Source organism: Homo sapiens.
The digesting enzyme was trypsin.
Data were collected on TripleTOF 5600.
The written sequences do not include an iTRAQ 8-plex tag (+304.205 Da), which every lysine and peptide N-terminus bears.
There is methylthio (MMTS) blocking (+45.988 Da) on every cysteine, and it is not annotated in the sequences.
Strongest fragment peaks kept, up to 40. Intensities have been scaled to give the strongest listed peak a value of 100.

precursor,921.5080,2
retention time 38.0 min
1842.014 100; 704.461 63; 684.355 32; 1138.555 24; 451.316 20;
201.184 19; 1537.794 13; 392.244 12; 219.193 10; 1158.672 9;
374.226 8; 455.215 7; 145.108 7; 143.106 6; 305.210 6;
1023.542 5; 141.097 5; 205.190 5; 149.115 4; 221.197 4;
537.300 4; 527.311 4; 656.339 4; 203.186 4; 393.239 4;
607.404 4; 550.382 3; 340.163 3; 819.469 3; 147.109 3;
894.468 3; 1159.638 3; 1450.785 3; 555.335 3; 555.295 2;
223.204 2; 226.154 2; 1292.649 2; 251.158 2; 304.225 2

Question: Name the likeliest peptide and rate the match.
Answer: SYEPLEDPGVK
Certainty: near certain
Competing matches: none close

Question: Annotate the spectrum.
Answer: y1 (451.316) | y2 (550.382) | y3 (607.404) | y4 (704.461) | y8 (1158.672) | y10 (1450.785) | b1 (392.244) | b3 (684.355) | b6 (1023.542) | b7 (1138.555) | b9 (1292.649) | b2-H2O (537.300) | a2 (527.311) | precursor (1842.014) | internal-PLED (455.215) | tag ion (305.210)

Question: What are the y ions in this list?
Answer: y1, y2, y3, y4, y8 and y10.

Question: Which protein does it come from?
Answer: Transaldolase (TALDO1, P37837), residues 205 to 215.

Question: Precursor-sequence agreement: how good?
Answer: m/z (calc) = 921.5089; error = -1.0 ppm.

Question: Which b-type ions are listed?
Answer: b1, b3, b6, b7 and b9.